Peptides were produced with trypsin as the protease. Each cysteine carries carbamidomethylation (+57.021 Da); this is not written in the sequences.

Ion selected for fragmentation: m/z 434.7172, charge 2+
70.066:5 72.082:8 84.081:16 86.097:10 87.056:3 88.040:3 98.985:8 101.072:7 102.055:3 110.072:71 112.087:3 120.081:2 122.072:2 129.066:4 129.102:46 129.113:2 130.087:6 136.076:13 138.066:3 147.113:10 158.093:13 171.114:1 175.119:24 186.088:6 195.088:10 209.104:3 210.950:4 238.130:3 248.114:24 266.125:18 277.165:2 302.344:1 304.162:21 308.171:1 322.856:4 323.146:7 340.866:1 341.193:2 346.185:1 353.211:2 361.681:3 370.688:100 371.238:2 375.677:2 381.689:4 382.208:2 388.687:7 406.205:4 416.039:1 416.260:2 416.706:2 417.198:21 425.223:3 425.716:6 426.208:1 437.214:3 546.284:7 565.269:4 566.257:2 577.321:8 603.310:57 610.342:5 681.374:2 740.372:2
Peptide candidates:
  GAHGLEER - low, 50%
  GAHGIEER - low, 50%
Leucine and isoleucine cannot be told apart here.
Marked peaks, taking the likeliest candidate: 86.10 -> imm(L/I); 101.07 -> a2; 102.06 -> imm(E); 110.07 -> imm(H); 112.09 -> imm(R-NH3); 129.07 -> b2; 129.11 -> imm(R); 158.09 -> y1-NH3; 171.11 -> int GL; 175.12 -> y1; 195.09 -> int HG; 209.10 -> int AH; 238.13 -> a3; 248.11 -> b3-H2O; 266.13 -> b3; 304.16 -> y2; 308.17 -> int HGL; 323.15 -> b4; 361.68 -> y6-H2O^2; 370.69 -> y6^2; 406.21 -> y7^2; 425.72 -> precursor-H2O^2; 426.21 -> precursor-NH3^2; 437.21 -> int HGLE; 546.28 -> y4; 565.27 -> b6; 603.31 -> y5; 740.37 -> y6